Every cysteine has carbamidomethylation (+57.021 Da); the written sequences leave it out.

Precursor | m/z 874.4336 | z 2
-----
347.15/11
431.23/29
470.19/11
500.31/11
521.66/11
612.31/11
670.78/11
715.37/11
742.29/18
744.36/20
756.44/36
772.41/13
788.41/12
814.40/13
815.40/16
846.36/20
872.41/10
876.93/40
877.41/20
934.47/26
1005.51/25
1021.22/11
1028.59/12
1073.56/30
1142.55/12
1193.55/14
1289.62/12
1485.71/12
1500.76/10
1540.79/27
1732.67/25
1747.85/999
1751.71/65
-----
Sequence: [Gln->pyro-Glu]-QPHLFHAYSQPGVQR
Estimated probability: 90%
Molecular formula: C80H114N24O21
Calculated mass: 1746.8590 Da
Mass error: -3.7 ppm
Bonds covered: 3 of 14
Protein: BAG family molecular chaperone regulator 3 (Bag3, Q9JLV1)
Residues: 109-123
Organism: Mus musculus
Measured neutral mass: 1746.853 Da
Assignments:
- 814.40: b7
- 934.47: y8
- 1005.51: y9
- 1142.55: y10
- 1747.85: precursor

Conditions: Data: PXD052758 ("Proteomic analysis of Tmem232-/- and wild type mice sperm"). Species: Mus musculus. Recorded for this sample: material: sperm from caudal epididymis; time: 8 weeks old; multiplexed genotypes: Tmem232 knockout and wild type. Digestion was done with trypsin. Measurements were performed with timsTOF Pro as the instrument. The peak lists were processed by MaxQuant, which moves fragments of known charge to their 1+ m/z.